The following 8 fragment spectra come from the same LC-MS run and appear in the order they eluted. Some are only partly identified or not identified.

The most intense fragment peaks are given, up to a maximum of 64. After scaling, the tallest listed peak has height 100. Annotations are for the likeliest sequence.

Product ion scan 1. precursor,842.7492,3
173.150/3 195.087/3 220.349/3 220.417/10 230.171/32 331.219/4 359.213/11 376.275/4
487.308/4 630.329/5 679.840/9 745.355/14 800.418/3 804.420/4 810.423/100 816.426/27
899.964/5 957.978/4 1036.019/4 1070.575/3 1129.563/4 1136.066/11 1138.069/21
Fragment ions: tag ion (230.171) | a1 (331.219) | b1 (359.213) | y1 (376.275) | a3 (487.308) | b4 (630.329) | b10(2+) (679.840) | b5 (745.355) | y14-H3PO4(2+) (899.964) | y8-H3PO4 (1070.575)
Candidate: (+229.16)-EGVDDQESLRPSNQQAS(+79.97)K(+229.16) - possible / (+229.16)-EGVDDQESLRPS(+79.97)NQQASK(+229.16) - possible

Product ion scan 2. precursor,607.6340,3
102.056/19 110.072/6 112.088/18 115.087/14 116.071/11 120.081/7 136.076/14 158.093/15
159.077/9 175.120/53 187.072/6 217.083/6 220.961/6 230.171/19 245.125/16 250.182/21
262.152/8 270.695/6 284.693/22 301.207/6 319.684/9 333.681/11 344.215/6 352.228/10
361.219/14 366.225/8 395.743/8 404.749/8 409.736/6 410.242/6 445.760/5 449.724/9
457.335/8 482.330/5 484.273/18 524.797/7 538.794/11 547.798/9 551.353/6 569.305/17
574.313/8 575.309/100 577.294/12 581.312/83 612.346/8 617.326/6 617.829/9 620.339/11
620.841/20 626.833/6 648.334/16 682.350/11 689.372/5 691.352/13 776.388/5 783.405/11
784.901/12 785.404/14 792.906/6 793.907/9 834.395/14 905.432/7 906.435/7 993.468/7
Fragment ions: E immonium (102.056) | R-NH3 immonium (112.088) | Y immonium (136.076) | y1-NH3 (158.093) | y1 (175.120) | tag ion (230.171) | y2-NH3 (245.125) | b2(2+) (250.182) | y2 (262.152) | b3-H3PO4(2+) (284.693) | b3(2+) (333.681) | y3 (361.219) | b4-H3PO4(2+) (366.225) | b5-H3PO4(2+) (409.736) | b5-H3PO4(2+)+i (410.242) | b5-H2O(2+) (449.724) | b2-NH3 (482.330) | y5 (577.294) | b10-H3PO4(2+) (617.326) | b10-H3PO4(2+)+i (617.829) | y6 (648.334) | y8 (834.395) | y9 (905.432) | y9+i (906.435)
Candidate: (+229.16)-LRS(+79.97)YSAGEASEVSR - confident
Backbone bonds with an ion: 9 of 13
Order not fixed by the main ion series: L1-R2, Y4-S5, G7-E8, S10-E11

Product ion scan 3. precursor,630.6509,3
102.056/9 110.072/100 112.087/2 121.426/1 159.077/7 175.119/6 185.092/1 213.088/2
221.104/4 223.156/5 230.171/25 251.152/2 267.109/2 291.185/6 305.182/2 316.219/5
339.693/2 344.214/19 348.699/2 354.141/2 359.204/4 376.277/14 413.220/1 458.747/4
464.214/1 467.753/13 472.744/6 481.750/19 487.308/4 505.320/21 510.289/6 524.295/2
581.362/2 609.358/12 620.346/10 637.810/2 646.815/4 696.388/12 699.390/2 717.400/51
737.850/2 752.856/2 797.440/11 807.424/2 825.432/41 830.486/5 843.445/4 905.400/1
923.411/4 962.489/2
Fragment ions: E immonium (102.056) | H immonium (110.072) | int. PD-CO (185.092) | int. PD (213.088) | int. HL-CO (223.156) | tag ion (230.171) | int. HL (251.152) | int. EH (267.109) | a1 (316.219) | b1 (344.214) | int. SEH (354.141) | y4(2+) (359.204) | y1 (376.277) | b7-H3PO4(2+) (481.750) | y2-H2O (487.308) | y2 (505.320) | b3-H3PO4 (510.289) | b4-H3PO4 (609.358) | y3 (620.346) | b5-H3PO4 (696.388) | y4-H2O (699.390) | y4 (717.400) | b6-H3PO4 (825.432) | y5 (830.486) | b6-H2O (905.400) | b6 (923.411) | b7-H3PO4 (962.489)
Candidate: (+229.16)-NPS(+79.97)VSEHLPDEK(+229.16) - probable
Backbone bonds with an ion: 7 of 11
Order not fixed by the main ion series: P2-E6

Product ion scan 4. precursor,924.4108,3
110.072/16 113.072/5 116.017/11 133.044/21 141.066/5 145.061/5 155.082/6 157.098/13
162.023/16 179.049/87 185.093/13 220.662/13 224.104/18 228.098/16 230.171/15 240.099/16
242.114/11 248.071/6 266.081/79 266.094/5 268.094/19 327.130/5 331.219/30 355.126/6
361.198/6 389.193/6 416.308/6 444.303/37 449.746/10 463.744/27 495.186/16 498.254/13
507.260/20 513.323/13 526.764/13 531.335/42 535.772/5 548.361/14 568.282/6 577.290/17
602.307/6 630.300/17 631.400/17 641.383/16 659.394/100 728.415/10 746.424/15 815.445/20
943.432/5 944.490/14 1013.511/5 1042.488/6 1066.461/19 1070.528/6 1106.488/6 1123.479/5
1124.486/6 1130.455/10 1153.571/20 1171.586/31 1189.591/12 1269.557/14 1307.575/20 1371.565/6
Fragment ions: H immonium (110.072) | C(cam) immonium (133.044) | int. SG (145.061) | int. GP (155.082) | int. PS-CO (157.098) | y1 (179.049) | int. PS (185.093) | int. PSG-H2O (224.104) | tag ion (230.171) | int. PSG (242.114) | y2-H2O (248.071) | y2 (266.081) | b1 (331.219) | int. PPGH (389.193) | a2 (416.308) | b2 (444.303) | b3-H2O (513.323) | b3 (531.335) | a4 (631.400) | b4-H2O (641.383) | b4 (659.394) | b5-H2O (728.415) | b5 (746.424) | b6-H3PO4 (815.445) | b7-H3PO4 (944.490) | y10-CH4SO (1066.461) | y11-CH4SO (1123.479) | y11-CH4SO+i (1124.486) | y10 (1130.455) | b10-H3PO4 (1189.591) | b10-H2O (1269.557) | y13-CH4SO (1307.575) | y13 (1371.565)
Candidate: (+229.16)-TLSQSS(+79.97)ESGTLPSGPPGHTM(+15.99)EVSC(+57.02) - likely / (+229.16)-TLSQSSES(+79.97)GTLPSGPPGHTM(+15.99)EVSC(+57.02) - unlikely

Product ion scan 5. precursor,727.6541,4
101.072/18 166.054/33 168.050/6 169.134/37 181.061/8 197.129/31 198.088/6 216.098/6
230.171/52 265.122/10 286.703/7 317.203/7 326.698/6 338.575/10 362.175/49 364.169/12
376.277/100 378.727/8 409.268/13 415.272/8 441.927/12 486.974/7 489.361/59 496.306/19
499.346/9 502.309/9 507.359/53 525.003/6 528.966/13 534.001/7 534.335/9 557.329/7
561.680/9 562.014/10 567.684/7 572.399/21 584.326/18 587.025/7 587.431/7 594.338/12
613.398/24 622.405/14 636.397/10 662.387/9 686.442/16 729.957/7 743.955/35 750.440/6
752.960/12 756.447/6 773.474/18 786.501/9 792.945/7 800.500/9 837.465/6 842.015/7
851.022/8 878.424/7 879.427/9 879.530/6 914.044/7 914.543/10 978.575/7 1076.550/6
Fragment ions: Q immonium (101.072) | tag ion (230.171) | y1 (376.277) | b5(3+) (441.927) | y2 (489.361) | b3-H3PO4(2+) (507.359) | b7(3+) (528.966) | y3-CH4SO (572.399) | b1 (587.431) | b5-H3PO4(2+) (613.398) | y3 (636.397) | b5(2+) (662.387) | y4-CH4SO (686.442) | b7-H3PO4(2+) (743.955) | y4 (750.440) | y5-CH4SO (773.474) | b7(2+) (792.945) | b8-H3PO4(2+) (800.500) | y5 (837.465) | b9-H3PO4(2+) (851.022) | b10-H3PO4(2+) (879.530)
Candidate: (+229.16)-K(+229.16)K(+229.16)S(+79.97)PDFNLTGSQSNM(+15.99)LK(+229.16) - confident
Backbone bonds with an ion: 8 of 16
Order not fixed by the main ion series: K2-D5, F6-N7, L8-Q12

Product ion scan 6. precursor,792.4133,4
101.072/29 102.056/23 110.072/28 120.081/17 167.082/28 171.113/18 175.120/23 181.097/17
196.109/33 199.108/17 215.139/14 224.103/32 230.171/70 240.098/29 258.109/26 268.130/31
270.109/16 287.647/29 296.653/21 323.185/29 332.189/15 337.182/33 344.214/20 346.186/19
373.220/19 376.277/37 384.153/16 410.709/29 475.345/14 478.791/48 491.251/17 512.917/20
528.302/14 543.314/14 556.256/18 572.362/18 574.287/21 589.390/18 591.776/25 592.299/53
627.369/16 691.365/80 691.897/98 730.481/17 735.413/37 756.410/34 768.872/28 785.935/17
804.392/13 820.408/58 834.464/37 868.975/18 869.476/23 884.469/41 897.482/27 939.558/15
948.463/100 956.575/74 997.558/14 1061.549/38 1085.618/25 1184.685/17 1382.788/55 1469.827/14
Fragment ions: Q immonium (101.072) | E immonium (102.056) | int. PT-CO (171.113) | y1 (175.120) | int. PT-H2O (181.097) | int. PT (199.108) | int. LT (215.139) | tag ion (230.171) | int. EQ-H2O (240.098) | int. EQ (258.109) | b1 (344.214) | y3 (373.220) | y6(2+) (478.791) | b2 (491.251) | b3-CH4SO (528.302) | y7(2+) (543.314) | b3-H2O (574.287) | b3 (592.299) | b4-CH4SO (627.369) | b4 (691.365) | y10(2+) (691.897) | y4 (730.481) | y11(2+) (735.413) | b5-CH4SO (756.410) | y12(2+) (785.935) | b5 (820.408) | y13(2+) (834.464) | y14-H3PO4(2+) (868.975) | y14-H3PO4(2+)+i (869.476) | b6-CH4SO (884.469) | y15-H3PO4(2+) (897.482) | b6 (948.463) | y6 (956.575) | b7-CH4SO (997.558) | b7 (1061.549) | y7 (1085.618) | y8 (1184.685) | y10 (1382.788) | y11 (1469.827)
Candidate: (+229.16)-NM(+15.99)TVEQLLTGS(+79.97)PTSPTVEPEK(+229.16)PTR - confident
Backbone bonds with an ion: 17 of 23
Order not fixed by the main ion series: L8-S11, P15-T16, P19-E20, P22-T23

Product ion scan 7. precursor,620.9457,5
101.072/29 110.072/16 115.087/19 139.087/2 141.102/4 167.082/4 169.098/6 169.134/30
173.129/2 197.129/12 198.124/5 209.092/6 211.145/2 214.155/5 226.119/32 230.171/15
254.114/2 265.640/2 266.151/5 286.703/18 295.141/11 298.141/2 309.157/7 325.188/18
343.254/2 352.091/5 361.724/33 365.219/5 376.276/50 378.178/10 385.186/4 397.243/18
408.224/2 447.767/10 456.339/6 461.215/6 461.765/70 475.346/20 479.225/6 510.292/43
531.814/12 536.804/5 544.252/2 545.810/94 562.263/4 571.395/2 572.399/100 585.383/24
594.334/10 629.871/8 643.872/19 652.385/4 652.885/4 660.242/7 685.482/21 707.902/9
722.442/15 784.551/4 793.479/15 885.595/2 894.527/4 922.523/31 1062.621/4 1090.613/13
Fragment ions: Q immonium (101.072) | H immonium (110.072) | int. PA-CO (141.102) | int. PA (169.098) | int. PV-CO (169.134) | int. PV (197.129) | int. QP-CO (198.124) | int. LP (211.145) | int. QP (226.119) | tag ion (230.171) | int. PAP (266.151) | y3(2+) (286.703) | int. AEP (298.141) | int. PVQ (325.188) | b1 (343.254) | int. PSS(+79.97) (352.091) | b4(2+) (361.724) | int. PAPV (365.219) | y1 (376.276) | b5(2+) (397.243) | b2 (456.339) | b6(2+) (461.765) | y2 (475.346) | b7(2+) (510.292) | b8-H2O(2+) (536.804) | b8(2+) (545.810) | y3 (572.399) | b3 (585.383) | b9(2+) (594.334) | b10(2+) (643.872) | y4 (685.482) | b11(2+) (707.902) | b4 (722.442) | y5 (784.551) | b5 (793.479) | y6 (885.595) | a6 (894.527) | b6 (922.523) | a8 (1062.621) | b8 (1090.613)
Candidate: (+229.16)-LLEHAEPAPVQPQPSS(+79.97)PQTVLPVK(+229.16) - likely / (+229.16)-LLEHAEPAPVQPQPS(+79.97)SPQTVLPVK(+229.16) - unlikely

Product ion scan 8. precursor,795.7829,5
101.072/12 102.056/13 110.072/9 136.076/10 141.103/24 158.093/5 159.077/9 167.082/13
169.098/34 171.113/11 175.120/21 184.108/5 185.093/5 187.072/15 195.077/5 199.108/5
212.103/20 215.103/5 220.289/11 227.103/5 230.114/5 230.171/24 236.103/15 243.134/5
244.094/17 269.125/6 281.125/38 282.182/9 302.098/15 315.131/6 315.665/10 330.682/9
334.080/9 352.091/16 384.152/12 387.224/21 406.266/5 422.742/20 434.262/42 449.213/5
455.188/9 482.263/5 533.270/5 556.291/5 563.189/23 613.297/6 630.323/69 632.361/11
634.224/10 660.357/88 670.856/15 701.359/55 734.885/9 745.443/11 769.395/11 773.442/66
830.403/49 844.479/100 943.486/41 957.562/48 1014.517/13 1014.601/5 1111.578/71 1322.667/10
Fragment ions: Q immonium (101.072) | E immonium (102.056) | int. AP-CO (141.103) | y1-NH3 (158.093) | int. DA-CO (159.077) | int. PS-H2O (167.082) | int. AP (169.098) | int. LG (171.113) | y1 (175.120) | int. PN-CO (184.108) | int. PS (185.093) | int. DA (187.072) | int. PT (199.108) | int. PN (212.103) | int. DV (215.103) | int. PE (227.103) | int. TQ (230.114) | tag ion (230.171) | int. EL (243.134) | int. QD (244.094) | int. PAL (282.182) | int. ADD (302.098) | int. QDA (315.131) | y5(2+) (315.665) | a2 (406.266) | b2 (434.262) | int. PALEA (482.263) | y4 (533.270) | y10(2+) (556.291) | y5-NH3 (613.297) | y5 (630.323) | a4 (632.361) | b4 (660.357) | y6 (701.359) | a5 (745.443) | b5 (773.442) | y7 (830.403) | b6 (844.479) | y8 (943.486) | b7 (957.562) | y9 (1014.517) | y10 (1111.578) | y12 (1322.667)
Candidate: (+229.16)-GFPELALGT(+79.97)QDAGSEGAADDVAPSSPNPALEAPTQER - likely / (+229.16)-GFPELALGTQDAGSEGAADDVAPSS(+79.97)PNPALEAPTQER - unlikely

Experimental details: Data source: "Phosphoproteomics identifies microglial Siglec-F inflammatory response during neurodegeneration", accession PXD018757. In terms of species, the sample is from Mus musculus. Conditions of this sample: method: TMT labelled, phosphopeptide enrichment, LC-MS/MS. Digestion enzyme: trypsin. Which fragmentation method? HCD.